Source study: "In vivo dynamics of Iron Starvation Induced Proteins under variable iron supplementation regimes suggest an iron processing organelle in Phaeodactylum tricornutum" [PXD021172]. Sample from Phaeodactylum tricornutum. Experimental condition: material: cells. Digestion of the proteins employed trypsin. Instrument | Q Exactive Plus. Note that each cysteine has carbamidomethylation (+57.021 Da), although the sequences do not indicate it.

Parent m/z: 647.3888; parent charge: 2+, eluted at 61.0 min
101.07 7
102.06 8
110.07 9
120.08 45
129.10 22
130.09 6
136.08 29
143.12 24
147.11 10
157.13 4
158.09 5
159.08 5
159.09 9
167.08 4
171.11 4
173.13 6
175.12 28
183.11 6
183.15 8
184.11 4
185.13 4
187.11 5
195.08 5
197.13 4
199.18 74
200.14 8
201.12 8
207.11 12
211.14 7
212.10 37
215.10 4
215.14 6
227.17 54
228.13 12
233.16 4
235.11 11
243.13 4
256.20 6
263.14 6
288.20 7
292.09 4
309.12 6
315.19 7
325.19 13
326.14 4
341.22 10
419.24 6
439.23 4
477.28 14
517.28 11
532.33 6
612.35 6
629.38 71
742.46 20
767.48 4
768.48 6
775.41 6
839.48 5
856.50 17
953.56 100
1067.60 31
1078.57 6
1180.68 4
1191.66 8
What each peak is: 175.12 y1 | 288.20 y2 | 419.24 y3 | 532.33 y4 | 629.38 y5 | 315.19 y5++ | 742.46 y6 | 856.50 y7 | 953.56 y8 | 477.28 y8++ | 1067.60 y9 | 1180.68 y10 | 227.17 b2 | 341.22 b3 | 158.09 y1-NH3 | 612.35 y5-NH3 | 839.48 y7-NH3 | 199.18 a2 | 183.15 int LP-CO | 184.11 int NP-CO | 200.14 int LN-CO | 211.14 int LP | 212.10 int NP | 228.13 int LN | 325.19 int LNP | 326.14 int NPN | 439.23 int LNPN
Putative peptide: ILNPNLPLMIR
Estimated confidence: 99%
Molecular formula: C59H104N16O14S
Calculated monoisotopic mass: 1292.7639 Da
Bond coverage: 10 of 10
Protein: Ribosomal protein/NADH dehydrogenase domain-containing protein (PHATRDRAFT_44596, B7FUM1)
Residues: 41-51
Neutral mass: 1292.763 Da
Stretches of unproven order: none